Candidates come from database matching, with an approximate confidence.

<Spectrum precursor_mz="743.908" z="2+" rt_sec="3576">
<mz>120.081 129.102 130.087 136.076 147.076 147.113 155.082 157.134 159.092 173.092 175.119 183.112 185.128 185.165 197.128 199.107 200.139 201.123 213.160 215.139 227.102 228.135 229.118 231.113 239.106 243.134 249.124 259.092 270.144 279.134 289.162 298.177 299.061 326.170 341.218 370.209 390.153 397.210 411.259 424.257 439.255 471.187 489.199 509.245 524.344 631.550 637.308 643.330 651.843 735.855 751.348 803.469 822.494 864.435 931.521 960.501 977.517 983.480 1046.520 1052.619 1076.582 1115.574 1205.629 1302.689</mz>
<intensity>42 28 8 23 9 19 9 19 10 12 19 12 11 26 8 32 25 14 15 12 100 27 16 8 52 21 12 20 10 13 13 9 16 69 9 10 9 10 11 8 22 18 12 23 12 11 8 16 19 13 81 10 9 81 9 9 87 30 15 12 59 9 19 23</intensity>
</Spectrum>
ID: LAPEVLLNQGYNR
Reliability: secure, 99%
Lower-ranked matches: -
Intensity explained: 44%; From protein: Serine/threonine-protein kinase D2 (PRKD2, Q9BZL6); Protein positions: 718-730; Organism: Homo sapiens; Neutral mass: 1485.801 Da; Termini: one end was not made by the enzyme
Interpreted peaks: 175.119 (y1) | 289.162 (y2) | 509.245 (y4) | 637.308 (y5) | 751.348 (y6) | 864.435 (y7) | 977.517 (y8) | 1076.582 (y9) | 1205.629 (y10) | 1302.689 (y11) | 651.843 (y11++) | 185.128 (b2) | 643.330 (y11-NH3++) | 157.134 (a2) | 326.170 (int(PEV)) | 341.218 (int(LLN)) | 397.210 (int(APEV)) | 439.255 (int(PEVL)) | 136.076 (immonium Y)

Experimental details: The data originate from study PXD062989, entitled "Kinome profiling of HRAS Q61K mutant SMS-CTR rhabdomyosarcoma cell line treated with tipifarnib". The sample was obtained from Homo sapiens. For digestion, trypsin was used. The measurements used Q Exactive HF as the mass spectrometer and HCD for fragmentation.